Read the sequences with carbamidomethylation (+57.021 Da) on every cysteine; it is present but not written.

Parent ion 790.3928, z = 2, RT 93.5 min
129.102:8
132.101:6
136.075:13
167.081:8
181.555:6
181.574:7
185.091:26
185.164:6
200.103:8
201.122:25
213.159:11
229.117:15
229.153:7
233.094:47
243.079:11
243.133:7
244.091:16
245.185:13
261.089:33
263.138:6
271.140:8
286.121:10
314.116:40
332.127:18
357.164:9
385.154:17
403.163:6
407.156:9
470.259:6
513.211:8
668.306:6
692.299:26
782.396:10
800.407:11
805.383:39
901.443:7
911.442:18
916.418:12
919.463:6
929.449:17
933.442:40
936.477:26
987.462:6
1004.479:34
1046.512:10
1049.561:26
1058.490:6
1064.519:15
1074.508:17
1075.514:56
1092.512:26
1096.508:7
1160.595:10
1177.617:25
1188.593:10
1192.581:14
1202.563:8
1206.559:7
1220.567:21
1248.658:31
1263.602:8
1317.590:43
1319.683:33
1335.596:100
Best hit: EMAAQLREYQDLL
Confidence in the match: 99%
Runners-up: n/a
Calculated monoisotopic mass: 1578.7712 Da; Bond coverage: 11 of 12; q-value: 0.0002; Protein match: Neurofilament heavy polypeptide (NEFH, P12036); Taxon: Homo sapiens; Order not fixed by the main ion series: E1-M2
Peaks accounted for:
y1: 132.10
immonium Y: 136.08
int(AQ): 200.10
int(DL-CO): 201.12
int(DL): 229.12
a2: 233.09
b2-H2O: 243.08
int(QD): 244.09
y2: 245.19
b2: 261.09
int(AAQ): 271.14
b3-H2O: 314.12
b3: 332.13
b4-H2O: 385.15
b4: 403.16
int(YQD): 407.16
y4-H2O: 470.26
b5-H2O: 513.21
b11(2+): 668.31
b7-H2O: 782.40
b7: 800.41
b8-H2O: 911.44
b8: 929.45
y7: 936.48
y8: 1049.56
a9: 1064.52
b9-H2O: 1074.51
b9: 1092.51
y9-NH3: 1160.60
y9: 1177.62
a10: 1192.58
b10-H2O: 1202.56
b10: 1220.57
y10: 1248.66
b11-H2O: 1317.59
y11: 1319.68
b11: 1335.60

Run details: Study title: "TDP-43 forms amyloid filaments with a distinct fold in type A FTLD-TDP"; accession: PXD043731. The sample was obtained from Homo sapiens. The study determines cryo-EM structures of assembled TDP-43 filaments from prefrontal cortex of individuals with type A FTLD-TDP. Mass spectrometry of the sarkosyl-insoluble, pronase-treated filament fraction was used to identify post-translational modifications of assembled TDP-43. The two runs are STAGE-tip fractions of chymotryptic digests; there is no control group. Proteins were proteolysed with chymotrypsin. The fragmentation method was HCD, and the measurements were made on Orbitrap Eclipse.